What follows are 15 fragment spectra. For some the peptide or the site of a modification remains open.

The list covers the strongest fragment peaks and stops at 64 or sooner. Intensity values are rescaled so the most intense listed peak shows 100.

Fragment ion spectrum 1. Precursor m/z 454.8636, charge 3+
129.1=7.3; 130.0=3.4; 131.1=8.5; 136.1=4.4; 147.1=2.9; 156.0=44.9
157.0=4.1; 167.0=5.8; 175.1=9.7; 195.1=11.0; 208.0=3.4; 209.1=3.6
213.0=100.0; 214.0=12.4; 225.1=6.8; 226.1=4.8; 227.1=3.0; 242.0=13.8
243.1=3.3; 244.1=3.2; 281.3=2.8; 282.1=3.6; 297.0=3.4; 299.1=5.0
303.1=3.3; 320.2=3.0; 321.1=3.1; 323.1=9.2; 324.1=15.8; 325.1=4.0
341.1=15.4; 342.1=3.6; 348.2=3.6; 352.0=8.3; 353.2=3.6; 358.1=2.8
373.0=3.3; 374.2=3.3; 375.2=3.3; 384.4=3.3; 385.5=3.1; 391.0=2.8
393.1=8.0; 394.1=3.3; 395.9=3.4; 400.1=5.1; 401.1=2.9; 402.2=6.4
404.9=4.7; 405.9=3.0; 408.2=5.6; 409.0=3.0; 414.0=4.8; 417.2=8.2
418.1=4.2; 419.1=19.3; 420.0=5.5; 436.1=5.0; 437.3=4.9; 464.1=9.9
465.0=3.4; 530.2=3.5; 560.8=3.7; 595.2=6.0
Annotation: none
Assignment: unknown

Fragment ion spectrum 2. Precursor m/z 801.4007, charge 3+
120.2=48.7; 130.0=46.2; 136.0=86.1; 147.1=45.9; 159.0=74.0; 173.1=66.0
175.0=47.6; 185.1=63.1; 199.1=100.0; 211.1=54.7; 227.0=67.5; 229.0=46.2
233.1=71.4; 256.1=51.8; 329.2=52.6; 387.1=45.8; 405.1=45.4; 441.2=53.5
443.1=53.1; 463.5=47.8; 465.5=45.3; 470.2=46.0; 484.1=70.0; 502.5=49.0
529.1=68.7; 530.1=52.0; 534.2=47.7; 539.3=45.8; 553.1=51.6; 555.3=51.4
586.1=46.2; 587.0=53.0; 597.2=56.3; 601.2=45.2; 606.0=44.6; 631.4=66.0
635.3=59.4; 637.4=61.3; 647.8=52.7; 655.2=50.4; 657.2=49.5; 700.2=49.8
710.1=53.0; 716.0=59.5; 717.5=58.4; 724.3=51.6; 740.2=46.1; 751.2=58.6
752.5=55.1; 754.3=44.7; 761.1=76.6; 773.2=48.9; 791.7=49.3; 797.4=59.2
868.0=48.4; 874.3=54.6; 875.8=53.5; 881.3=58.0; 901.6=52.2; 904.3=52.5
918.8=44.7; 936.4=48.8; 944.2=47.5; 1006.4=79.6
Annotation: none
Assignment: none found

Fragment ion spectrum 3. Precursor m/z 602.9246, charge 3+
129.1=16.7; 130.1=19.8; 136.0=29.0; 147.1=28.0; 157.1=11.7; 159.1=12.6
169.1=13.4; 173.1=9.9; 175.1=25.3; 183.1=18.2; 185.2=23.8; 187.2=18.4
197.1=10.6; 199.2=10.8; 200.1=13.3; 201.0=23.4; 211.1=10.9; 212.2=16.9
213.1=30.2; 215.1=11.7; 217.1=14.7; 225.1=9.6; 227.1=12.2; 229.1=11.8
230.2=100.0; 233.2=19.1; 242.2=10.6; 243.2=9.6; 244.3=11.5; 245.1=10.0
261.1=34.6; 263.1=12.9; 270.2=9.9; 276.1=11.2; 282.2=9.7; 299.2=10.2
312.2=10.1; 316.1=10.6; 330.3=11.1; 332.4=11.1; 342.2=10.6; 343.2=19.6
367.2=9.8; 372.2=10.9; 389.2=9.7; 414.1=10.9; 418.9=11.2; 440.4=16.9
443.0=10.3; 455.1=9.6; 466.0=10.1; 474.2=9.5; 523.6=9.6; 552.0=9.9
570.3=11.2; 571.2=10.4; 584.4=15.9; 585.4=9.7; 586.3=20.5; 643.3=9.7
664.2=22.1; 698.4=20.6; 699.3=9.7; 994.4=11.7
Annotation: none
Assignment: no peptide assigned

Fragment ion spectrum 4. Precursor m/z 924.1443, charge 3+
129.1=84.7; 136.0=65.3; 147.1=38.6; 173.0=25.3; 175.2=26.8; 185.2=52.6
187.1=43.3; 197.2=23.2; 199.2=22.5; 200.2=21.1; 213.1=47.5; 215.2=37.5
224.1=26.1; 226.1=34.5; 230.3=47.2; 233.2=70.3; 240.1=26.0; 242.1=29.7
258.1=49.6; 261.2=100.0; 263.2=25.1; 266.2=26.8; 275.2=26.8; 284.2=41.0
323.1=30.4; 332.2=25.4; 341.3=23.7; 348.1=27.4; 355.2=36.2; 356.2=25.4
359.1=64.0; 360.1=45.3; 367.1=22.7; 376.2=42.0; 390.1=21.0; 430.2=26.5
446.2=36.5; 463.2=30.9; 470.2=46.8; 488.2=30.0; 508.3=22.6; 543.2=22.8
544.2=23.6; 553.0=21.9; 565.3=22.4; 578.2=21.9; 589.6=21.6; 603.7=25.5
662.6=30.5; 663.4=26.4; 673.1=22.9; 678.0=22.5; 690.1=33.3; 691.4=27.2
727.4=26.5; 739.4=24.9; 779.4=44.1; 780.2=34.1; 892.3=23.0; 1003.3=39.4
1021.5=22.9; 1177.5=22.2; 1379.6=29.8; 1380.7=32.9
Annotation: none
Assignment: unidentified

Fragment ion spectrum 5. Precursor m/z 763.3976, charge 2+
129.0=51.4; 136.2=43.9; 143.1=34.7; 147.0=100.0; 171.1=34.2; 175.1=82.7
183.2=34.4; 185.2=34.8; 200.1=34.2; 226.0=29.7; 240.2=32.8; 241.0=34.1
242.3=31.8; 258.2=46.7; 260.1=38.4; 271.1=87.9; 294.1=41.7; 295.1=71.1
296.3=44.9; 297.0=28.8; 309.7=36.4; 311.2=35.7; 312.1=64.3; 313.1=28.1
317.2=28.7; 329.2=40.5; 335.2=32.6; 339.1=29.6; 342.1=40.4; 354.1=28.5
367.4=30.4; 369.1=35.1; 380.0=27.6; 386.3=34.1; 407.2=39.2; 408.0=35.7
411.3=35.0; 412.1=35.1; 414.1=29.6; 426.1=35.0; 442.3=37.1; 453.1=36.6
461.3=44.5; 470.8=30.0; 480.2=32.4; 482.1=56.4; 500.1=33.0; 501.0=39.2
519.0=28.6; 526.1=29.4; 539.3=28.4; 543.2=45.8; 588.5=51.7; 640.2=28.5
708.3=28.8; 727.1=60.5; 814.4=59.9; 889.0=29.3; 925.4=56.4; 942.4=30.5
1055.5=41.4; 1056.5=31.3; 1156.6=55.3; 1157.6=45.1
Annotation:
- y1, 147.0
- y2, 260.1
- y3, 317.2
- b7²⁺ or y4-H2O, 414.1
- y7, 814.4
- y8, 942.4
- y9, 1055.5
- y9+i, 1056.5
- y10, 1156.6
- y10+i, 1157.6
Assignment: KKITLQNT[+79.9663]SDGIK
ID confidence: favoured
Not ruled out: KKITLQNTS[+79.9663]DGIK (outside chance)

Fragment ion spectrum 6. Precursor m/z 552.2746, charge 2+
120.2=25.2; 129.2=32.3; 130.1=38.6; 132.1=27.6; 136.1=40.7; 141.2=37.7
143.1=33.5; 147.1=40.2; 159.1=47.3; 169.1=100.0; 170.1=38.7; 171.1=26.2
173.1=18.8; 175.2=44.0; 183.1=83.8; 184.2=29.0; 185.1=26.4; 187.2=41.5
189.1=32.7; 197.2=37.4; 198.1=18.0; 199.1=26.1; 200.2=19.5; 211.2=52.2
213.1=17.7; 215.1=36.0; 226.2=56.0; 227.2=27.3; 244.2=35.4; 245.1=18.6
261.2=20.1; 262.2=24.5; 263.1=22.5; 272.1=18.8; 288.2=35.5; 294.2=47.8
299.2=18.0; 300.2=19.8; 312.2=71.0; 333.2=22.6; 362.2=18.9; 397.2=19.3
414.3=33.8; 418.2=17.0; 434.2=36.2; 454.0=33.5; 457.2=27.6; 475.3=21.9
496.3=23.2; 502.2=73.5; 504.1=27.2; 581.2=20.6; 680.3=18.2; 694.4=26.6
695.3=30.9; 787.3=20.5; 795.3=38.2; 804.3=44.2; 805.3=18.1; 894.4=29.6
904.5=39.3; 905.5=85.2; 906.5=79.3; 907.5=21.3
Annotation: none
Assignment: unassigned

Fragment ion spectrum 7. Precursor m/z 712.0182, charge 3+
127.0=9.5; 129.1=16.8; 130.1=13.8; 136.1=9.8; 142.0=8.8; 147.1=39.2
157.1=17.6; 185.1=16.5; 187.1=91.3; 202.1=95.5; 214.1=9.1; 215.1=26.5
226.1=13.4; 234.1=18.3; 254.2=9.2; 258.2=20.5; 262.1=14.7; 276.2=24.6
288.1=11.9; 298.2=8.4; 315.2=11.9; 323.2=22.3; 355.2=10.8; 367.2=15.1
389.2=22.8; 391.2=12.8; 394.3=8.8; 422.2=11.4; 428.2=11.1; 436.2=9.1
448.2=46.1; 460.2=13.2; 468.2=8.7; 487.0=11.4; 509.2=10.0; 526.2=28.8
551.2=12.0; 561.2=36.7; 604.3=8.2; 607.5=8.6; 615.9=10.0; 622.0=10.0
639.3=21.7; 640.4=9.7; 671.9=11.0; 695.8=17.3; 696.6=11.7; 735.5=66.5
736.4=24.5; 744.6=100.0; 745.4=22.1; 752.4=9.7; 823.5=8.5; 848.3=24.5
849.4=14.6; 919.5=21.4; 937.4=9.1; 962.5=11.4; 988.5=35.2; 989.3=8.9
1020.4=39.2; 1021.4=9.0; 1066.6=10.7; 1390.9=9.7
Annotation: none
Assignment: no peptide assigned

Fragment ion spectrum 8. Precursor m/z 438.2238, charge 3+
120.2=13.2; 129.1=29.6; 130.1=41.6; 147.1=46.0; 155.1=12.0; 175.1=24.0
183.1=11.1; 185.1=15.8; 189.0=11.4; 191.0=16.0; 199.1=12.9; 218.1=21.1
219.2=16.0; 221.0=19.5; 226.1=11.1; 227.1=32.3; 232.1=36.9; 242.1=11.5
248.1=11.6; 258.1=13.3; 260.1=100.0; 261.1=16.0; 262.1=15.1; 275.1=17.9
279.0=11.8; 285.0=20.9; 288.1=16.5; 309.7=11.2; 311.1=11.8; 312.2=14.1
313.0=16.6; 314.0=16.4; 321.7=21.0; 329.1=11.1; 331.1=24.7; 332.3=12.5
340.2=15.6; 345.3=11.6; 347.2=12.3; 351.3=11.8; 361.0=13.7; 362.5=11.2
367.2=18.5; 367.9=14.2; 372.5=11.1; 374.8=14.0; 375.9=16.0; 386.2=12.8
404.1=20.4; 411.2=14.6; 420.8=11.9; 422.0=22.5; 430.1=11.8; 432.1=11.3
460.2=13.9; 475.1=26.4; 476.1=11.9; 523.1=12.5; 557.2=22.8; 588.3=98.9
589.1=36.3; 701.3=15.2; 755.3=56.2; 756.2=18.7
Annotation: none
Assignment: unknown

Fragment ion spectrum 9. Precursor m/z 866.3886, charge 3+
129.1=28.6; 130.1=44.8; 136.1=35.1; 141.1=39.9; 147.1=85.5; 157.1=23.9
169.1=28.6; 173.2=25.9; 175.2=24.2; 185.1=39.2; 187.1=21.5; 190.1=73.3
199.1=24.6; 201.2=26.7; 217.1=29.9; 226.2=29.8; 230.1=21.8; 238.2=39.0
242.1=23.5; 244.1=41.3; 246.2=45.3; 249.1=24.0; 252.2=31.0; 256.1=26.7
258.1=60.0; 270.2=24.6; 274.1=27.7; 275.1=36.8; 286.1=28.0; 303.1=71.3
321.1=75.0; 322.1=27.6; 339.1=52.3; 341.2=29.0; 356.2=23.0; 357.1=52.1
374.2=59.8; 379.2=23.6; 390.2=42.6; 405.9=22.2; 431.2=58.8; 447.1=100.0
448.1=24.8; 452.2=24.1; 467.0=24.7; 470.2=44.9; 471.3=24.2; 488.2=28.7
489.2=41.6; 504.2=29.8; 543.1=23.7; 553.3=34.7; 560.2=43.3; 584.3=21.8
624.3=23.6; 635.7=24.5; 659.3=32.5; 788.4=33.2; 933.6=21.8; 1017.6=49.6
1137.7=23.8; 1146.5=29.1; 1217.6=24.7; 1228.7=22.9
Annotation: none
Assignment: no confident match

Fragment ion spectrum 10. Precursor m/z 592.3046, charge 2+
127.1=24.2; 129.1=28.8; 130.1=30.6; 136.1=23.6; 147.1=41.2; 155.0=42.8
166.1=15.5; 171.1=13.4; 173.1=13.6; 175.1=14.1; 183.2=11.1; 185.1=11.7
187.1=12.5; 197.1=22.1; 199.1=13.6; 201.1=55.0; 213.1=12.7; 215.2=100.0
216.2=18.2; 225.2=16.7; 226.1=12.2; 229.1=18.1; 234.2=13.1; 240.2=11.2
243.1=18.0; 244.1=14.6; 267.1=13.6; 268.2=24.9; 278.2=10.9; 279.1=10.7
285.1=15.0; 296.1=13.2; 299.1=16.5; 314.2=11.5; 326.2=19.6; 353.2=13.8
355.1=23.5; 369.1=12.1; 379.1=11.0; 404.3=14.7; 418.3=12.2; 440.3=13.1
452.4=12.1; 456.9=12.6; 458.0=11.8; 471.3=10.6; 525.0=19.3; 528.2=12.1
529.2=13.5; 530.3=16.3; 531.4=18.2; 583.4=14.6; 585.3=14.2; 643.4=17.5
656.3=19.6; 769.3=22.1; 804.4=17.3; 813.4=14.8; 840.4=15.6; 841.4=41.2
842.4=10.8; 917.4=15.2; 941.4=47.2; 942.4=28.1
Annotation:
- y1, 147.1
- a2, 215.2
- b2-H2O, 225.2
- b2, 243.1
- b3-H2O, 326.2
- y8²⁺, 471.3
- y4, 528.2
- p-H2O²⁺, 583.4
- b6, 656.3
- y6, 769.3
- y7, 840.4
- y8, 941.4
- y8+i, 942.4
Assignment: ELTAQIT[+79.9663]SIK
ID confidence: uncertain
Not ruled out: ELTAQITS[+79.9663]IK (uncertain)

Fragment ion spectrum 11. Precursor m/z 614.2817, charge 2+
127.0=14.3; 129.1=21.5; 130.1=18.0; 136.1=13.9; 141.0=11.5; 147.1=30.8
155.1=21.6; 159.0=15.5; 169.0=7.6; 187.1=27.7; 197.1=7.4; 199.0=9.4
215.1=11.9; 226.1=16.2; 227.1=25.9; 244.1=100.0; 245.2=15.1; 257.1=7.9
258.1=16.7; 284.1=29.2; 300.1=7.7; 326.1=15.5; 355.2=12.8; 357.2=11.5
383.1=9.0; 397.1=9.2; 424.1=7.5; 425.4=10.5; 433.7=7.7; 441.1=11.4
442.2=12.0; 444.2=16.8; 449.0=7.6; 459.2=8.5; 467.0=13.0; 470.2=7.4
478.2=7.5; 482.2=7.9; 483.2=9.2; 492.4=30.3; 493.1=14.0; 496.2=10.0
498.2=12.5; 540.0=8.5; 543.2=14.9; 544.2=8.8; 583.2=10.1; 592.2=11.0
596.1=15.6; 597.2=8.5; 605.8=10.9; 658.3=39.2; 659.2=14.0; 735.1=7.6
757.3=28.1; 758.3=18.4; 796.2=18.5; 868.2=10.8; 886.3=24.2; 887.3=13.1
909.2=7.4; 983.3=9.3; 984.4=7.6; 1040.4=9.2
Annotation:
- y1-H2O, 129.1
- y1, 147.1
- a2, 159.0
- b2-H2O, 169.0
- b2, 187.1
- y2-H2O or b3-H2O, 226.1
- y2-NH3 or b3-NH3, 227.1
- y2 or b3, 244.1
- y5-H3PO4²⁺, 257.1
- b4, 357.2
- a5, 442.2
- b5, 470.2
- y8²⁺, 492.4
- y5-H2O, 592.2
- y6, 757.3
- b9, 983.3
- y9, 1040.4
Assignment: ADGLLM[+15.9949]AT[+79.9663]NPK picked at isotope +1
ID confidence: secure
Not ruled out: none in contention
Mods: oxidation on M6 and phosphorylation on T8

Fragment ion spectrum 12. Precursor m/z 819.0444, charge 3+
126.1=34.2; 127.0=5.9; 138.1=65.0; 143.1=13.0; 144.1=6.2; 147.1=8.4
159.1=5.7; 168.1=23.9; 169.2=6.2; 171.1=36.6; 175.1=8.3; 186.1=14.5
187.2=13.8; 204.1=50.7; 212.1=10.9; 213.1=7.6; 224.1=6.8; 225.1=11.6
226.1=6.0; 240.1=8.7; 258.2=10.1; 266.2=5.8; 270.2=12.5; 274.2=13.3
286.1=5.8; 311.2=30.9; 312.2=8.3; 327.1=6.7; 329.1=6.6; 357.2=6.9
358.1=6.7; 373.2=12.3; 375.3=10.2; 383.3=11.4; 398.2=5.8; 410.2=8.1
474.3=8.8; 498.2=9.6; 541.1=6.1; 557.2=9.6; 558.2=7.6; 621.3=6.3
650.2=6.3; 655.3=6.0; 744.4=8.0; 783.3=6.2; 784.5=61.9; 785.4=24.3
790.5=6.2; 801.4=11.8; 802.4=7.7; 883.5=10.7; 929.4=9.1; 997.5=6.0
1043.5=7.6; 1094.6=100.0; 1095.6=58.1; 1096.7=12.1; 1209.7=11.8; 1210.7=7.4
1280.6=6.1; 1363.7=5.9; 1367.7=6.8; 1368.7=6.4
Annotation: none
Assignment: unassigned

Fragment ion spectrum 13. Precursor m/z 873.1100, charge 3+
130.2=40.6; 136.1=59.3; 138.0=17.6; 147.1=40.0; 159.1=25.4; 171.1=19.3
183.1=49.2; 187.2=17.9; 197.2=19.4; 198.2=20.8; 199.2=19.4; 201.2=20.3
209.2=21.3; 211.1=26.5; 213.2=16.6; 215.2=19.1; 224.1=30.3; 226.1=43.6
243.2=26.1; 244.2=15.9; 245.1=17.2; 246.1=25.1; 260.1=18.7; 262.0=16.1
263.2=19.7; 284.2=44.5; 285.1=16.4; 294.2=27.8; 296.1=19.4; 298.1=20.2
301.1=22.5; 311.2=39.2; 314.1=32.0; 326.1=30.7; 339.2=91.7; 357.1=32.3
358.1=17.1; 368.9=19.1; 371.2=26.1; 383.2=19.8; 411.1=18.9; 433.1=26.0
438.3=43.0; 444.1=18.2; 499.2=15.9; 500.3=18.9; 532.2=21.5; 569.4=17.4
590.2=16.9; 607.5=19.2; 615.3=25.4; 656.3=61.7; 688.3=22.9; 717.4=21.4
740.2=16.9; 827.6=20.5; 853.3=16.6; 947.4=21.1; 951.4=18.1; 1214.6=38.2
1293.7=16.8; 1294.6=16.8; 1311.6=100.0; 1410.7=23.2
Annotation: none
Assignment: no confident match

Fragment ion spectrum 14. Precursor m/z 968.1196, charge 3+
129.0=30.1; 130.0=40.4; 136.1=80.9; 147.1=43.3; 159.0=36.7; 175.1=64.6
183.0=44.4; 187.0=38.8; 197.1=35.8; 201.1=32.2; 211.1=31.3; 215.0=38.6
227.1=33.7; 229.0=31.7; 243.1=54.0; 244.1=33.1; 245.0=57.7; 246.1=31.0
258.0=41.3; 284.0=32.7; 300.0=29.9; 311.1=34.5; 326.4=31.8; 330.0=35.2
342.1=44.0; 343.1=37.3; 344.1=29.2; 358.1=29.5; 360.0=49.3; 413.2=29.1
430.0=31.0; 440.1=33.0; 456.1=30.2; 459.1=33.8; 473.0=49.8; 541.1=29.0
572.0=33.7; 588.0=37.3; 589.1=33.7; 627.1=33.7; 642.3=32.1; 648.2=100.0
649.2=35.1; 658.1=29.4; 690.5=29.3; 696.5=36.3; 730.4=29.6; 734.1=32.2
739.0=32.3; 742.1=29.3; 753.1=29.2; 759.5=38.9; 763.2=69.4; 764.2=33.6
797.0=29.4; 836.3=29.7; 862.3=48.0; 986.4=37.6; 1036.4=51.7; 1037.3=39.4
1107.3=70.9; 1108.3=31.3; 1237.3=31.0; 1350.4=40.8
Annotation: none
Assignment: no confident match

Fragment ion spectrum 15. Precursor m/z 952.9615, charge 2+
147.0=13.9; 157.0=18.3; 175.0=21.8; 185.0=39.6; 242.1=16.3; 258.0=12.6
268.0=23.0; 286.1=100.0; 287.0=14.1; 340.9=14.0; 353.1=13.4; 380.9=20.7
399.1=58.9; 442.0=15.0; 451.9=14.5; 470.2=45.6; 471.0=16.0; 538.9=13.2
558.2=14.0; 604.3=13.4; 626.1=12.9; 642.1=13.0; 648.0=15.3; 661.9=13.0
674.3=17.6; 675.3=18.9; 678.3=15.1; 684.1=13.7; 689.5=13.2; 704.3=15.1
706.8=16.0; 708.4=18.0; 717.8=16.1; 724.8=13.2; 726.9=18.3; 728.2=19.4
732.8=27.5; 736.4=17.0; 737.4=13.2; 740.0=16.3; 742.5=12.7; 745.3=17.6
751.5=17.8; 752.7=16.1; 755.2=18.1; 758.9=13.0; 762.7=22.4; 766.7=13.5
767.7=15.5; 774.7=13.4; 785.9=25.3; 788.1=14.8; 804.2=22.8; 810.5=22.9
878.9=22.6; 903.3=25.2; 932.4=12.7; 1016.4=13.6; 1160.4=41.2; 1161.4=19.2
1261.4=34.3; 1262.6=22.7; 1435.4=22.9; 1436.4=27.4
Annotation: none
Assignment: unidentified

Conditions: Sample: Mus musculus. The mass spectrometer used for acquisition was Orbitrap Fusion Lumos. Expect fragment mass errors of up to 0.5 m/z.